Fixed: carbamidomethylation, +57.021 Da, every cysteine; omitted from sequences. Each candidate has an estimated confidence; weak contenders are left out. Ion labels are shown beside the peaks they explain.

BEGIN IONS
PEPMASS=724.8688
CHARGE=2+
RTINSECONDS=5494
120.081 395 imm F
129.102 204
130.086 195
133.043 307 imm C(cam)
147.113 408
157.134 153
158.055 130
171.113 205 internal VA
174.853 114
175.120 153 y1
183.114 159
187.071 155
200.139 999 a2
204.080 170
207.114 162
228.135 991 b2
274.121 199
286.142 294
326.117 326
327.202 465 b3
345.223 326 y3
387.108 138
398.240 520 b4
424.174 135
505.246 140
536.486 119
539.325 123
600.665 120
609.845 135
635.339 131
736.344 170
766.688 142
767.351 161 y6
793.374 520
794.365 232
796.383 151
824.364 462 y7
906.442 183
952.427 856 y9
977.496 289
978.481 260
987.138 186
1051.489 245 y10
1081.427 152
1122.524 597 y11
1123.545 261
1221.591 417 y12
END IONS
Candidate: NIVAVGAGFCDGLR (99%)
Formula: C62H101N19O19S | Precursor mass error: -0.8 ppm | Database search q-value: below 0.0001 | Protein: Glycerol-3-phosphate dehydrogenase 1-like protein (Gpd1l, Q3ULJ0) | Stretches of unproven order: N1-I2, G6-A7, F9-D11, G12-L13

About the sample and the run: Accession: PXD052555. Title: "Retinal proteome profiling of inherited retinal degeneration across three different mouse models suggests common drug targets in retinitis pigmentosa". Sample species: Mus musculus. Frozen retinas ground in liquid nitrogen, lysed in SDC buffer, reduced with TCEP, alkylated with chloroacetamide, digested with Lys-C and trypsin, desalted on C18; label-free DDA LC-MS/MS on Q Exactive, MaxQuant/MaxLFQ quantification. Recorded for this sample: material: retina; genotype: Pde6b rd10 homozygous; health: retinitis pigmentosa model; time: postnatal day 38; setting: dark rearing to postnatal day 28, then cyclic light rearing for 9 days; sex: male. Digested with trypsin. Run on Q Exactive, fragmented with HCD.